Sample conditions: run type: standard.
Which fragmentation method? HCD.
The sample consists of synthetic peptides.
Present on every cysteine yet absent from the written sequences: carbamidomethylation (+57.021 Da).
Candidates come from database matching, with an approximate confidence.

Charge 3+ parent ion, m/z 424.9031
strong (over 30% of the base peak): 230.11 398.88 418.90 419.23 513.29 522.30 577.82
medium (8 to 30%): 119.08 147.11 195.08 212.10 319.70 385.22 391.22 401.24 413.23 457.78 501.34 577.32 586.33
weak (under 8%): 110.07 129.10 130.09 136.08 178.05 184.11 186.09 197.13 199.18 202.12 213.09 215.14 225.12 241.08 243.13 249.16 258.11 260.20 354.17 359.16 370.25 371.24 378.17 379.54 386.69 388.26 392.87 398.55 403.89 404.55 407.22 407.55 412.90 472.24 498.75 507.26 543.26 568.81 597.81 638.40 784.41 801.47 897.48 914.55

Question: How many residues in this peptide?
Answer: It has 10 residues.

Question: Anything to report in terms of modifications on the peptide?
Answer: No reportable modification.

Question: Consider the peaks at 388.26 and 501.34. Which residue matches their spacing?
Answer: The observed gap, 113.08, agrees with the residue mass of leucine or isoleucine (L/I), 113.08.

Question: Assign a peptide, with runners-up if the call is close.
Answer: TQELYHLQLK
Match probability: 0.99

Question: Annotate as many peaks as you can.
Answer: 110.07 imm. H, 129.10 y1-H2O, 130.09 y1-NH3, 136.08 imm. Y, 147.11 y1, 202.12 a2, 212.10 b2-H2O, 213.09 b2-NH3, 215.14 internal-EL-CO, 225.12 internal-EL-H2O, 230.11 b2, 243.13 internal-EL, 258.11 internal-QE, 260.20 y2, 319.70 y5^2, 359.16 b3, 370.25 y3-H2O, 378.17 b6-NH3^2, 386.69 b6^2, 388.26 y3, 391.22 y9^3, 401.24 y6^2, 418.90 p-H2O^3, 419.23 p-NH3^3, 457.78 y7^2, 472.24 b4, 498.75 b8-NH3^2, 501.34 y4, 507.26 b8^2, 513.29 y8-H2O^2, 522.30 y8^2, 543.26 internal-ELYH, 577.32 y9-H2O^2, 577.82 y9-NH3^2, 586.33 y9^2, 638.40 y5, 801.47 y6, 914.55 y7